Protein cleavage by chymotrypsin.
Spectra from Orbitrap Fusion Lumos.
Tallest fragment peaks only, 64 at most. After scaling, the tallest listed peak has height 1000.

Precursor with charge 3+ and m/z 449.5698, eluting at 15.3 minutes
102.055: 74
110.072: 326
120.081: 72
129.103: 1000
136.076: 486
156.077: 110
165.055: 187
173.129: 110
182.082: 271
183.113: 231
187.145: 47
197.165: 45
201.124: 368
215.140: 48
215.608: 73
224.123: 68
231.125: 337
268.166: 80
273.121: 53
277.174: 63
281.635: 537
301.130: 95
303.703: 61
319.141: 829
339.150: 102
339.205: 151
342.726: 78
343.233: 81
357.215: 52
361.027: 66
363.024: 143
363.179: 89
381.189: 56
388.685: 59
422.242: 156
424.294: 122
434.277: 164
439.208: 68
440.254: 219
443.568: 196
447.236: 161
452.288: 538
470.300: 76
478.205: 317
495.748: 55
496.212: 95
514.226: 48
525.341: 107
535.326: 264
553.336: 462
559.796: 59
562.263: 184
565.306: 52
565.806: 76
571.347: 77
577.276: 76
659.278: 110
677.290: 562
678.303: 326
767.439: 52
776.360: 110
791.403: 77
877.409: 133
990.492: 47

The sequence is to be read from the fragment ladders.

Precursor m/z 449.5698 at 3+ works out to 1345.688 Da neutral mass.

y ions: C-terminus first, starting mass water plus a proton (19.018):
y1 182.082: +163.064 = Y
y2 319.141: +137.059 = H
y3 447.236: +128.095 = K
y4 562.263: +115.027 = D
y5 677.290: +115.027 = D
y6 776.360: +99.070 = V
y7 877.409: +101.049 = T
y8 990.492: +113.083 = L/I
From the last y ion to the intact peptide (MH+): 356.20 = a gap, not read here

Stepping through the b ions from the N-terminus, beginning from a proton (1.007):
b 357.215: +356.208 = a gap, not read here
b 470.300: +113.085 = L/I
b 571.347: +101.047 = T

Combined: [356.208]LTVDDKHY. These steps give only the mass of each gap. Any L could be I.

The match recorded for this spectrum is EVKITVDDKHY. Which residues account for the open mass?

356.208 Da is EVK, whose residues add up to 356.206.
The peptide's calculated mass is 1345.688 Da.

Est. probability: 99%
Peak annotations: y1 182.082 | y2 319.141 | y3 447.236 | y3^2 224.123 | y4 562.263 | y4^2 281.635 | y5 677.290 | y5^2 339.150 | y6 776.360 | y6^2 388.685 | y7 877.409 | y7^2 439.208 | y8 990.492 | y8^2 495.748 | y9^2 559.796 | b3 357.215 | b4 470.300 | b5 571.347 | y2-H2O 301.130 | y3-NH3^2 215.608 | y4-NH3^2 273.121 | y5-H2O 659.278 | b3-H2O 339.205 | b4-H2O 452.288 | b5-H2O 553.336 | b5-H2O^2 277.174 | b7-H2O 767.439 | a1 102.055 | a2 201.124 | prec-H2O^3 443.568 | internal-IT-CO 187.145 | internal-IT 215.140 | internal-KIT 343.233 | internal-DKH 381.189 | imm(H) 110.072 | imm(Y) 136.076